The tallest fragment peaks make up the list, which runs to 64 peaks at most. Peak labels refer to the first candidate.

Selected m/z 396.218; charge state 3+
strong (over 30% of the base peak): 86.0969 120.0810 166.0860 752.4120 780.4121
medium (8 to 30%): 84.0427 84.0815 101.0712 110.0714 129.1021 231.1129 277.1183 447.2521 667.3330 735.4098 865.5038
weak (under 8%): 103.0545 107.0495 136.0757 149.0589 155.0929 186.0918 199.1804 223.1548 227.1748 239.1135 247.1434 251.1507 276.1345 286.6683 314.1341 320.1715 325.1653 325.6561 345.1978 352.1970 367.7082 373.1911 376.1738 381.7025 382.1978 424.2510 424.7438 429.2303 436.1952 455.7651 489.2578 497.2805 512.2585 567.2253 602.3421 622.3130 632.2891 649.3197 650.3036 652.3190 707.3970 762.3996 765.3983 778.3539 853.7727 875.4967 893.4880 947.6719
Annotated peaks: 166.0860 [y1 +F] | 429.2303 [b3 +KYH] | 667.3330 [b5 +TH] | 780.4121 [b6 +L] | 893.4880 [b7 +L] | 447.2521 [b7²⁺] | 276.1345 [y2-H2O] | 277.1183 [y2-NH3] | 512.2585 [b4-H2O] | 649.3197 [b5-H2O] | 650.3036 [b5-NH3] | 325.1653 [b5-H2O²⁺] | 325.6561 [b5-NH3²⁺] | 762.3996 [b6-H2O] | 381.7025 [b6-H2O²⁺] | 382.1978 [b6-NH3²⁺] | 875.4967 [b7-H2O] | 865.5038 [a7] | 199.1804 [internal LL-CO] | 223.1548 [internal HL-CO] | 227.1748 [internal LL] | 239.1135 [internal HT] | 251.1507 [internal HL] | 352.1970 [internal THL] | 376.1738 [internal HTH] | 489.2578 [internal HTHL] | 84.0815 [immonium K-NH3] | 86.0969 [immonium L/I] | 101.0712 [immonium Q] | 110.0714 [immonium H] | 120.0810 [immonium F] | 136.0757 [immonium Y]
ID: KYHTHLLQF
ID confidence: near certain, 99%
Close rivals: -
Modifications: none; Formula: C57H83N15O13; Explained intensity: 71%; Order not shown by the fragments: K1-H3, T4-H5

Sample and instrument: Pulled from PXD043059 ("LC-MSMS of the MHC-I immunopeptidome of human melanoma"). The biological material was derived from Homo sapiens. No protease was added before measurement. What were the spectra measured on? orbitrap.